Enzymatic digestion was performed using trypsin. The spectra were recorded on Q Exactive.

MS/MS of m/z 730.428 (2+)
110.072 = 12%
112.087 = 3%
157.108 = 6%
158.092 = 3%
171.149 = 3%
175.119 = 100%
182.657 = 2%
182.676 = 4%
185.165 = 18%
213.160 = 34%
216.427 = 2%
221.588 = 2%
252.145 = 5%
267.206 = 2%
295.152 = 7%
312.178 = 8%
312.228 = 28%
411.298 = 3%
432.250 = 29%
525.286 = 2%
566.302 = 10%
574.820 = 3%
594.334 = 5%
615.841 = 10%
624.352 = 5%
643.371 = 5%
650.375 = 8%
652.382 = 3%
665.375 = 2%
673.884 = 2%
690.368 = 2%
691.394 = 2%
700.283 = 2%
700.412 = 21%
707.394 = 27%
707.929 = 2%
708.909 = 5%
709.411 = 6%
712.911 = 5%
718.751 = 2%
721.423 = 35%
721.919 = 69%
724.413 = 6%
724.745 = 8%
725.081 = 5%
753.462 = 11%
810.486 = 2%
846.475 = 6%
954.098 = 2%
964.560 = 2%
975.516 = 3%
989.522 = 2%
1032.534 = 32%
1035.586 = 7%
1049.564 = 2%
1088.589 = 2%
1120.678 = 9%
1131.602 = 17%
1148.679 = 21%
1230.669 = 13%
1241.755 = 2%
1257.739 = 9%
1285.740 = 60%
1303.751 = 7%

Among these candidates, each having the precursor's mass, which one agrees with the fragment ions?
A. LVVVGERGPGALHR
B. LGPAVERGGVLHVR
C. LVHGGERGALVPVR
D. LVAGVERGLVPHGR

A, LVVVGERGPGALHR. The counts of b and y ions that match are 20 for A, 4 for B, 6 for C and 6 for D.

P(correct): 99%
Matched peaks: 175.12 y1 | 312.18 y2 | 650.38 y6 | 707.39 y7 | 432.25 y8^2+ | 1049.56 y10 | 525.29 y10^2+ | 574.82 y11^2+ | 624.35 y12^2+ | 673.88 y13^2+ | 213.16 b2 | 312.23 b3 | 411.30 b4 | 753.46 b7 | 810.49 b8 | 964.56 b10 | 1035.59 b11 | 1148.68 b12 | 1285.74 b13 | 643.37 b13^2+ | 157.11 y1-H2O | 158.09 y1-NH3 | 295.15 y2-NH3 | 690.37 y7-NH3 | 846.48 y8-NH3 | 975.52 y9-NH3 | 1032.53 y10-NH3 | 1131.60 y11-NH3 | 566.30 y11-NH3^2+ | 1230.67 y12-NH3 | 615.84 y12-NH3^2+ | 665.38 y13-NH3^2+ | 185.17 a2 | 1120.68 a12 | 1257.74 a13 | 721.42 parent-H2O^2+ | 721.92 parent-NH3^2+ | 110.07 H immonium | 112.09 R-NH3 immonium